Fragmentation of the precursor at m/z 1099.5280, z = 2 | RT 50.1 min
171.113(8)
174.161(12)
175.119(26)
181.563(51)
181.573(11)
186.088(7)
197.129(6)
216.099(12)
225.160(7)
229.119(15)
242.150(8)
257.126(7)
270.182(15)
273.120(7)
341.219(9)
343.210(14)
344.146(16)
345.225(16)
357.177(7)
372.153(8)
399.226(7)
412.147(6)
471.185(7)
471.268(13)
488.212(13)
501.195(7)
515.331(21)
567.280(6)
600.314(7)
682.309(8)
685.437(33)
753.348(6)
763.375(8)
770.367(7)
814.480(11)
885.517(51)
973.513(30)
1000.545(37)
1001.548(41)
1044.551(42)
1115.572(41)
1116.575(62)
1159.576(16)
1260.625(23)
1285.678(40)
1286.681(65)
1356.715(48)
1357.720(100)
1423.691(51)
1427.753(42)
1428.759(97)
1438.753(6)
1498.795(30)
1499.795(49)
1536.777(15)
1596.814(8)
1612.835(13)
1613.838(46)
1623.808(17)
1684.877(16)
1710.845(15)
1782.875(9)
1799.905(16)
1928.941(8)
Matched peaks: y1 175.119 | y3 343.210 | y4 471.268 | y5 600.314 | y6 763.375 | y8 973.513 | y9 1044.551 | y10 1159.576 | y11 1260.625 | y12 1423.691 | y13 1536.777 | y14 1623.808 | y15 1710.845 | b2 216.099 | b5 488.212 | b5-17 471.185 | int(SNA) 273.120
Proposed peptide: SQSNASSIYTDAPLYEQPAR [secure, 99%]
PTMs: none | Molecular formula: C94H144N26O35 | Precursor mass error: +5.8 ppm | From protein: Protein JSN1 (JSN1, P47135) | Species: Saccharomyces cerevisiae | Measured neutral mass: 2197.041 Da

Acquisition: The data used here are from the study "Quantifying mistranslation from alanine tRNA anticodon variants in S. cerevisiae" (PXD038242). Sample source (organism): Saccharomyces cerevisiae. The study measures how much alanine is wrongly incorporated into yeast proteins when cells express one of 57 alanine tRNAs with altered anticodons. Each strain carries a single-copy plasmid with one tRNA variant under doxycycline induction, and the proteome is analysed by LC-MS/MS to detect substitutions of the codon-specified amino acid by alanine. Digestion of the proteins employed trypsin. The instrument was Orbitrap Eclipse, and the fragmentation method was HCD.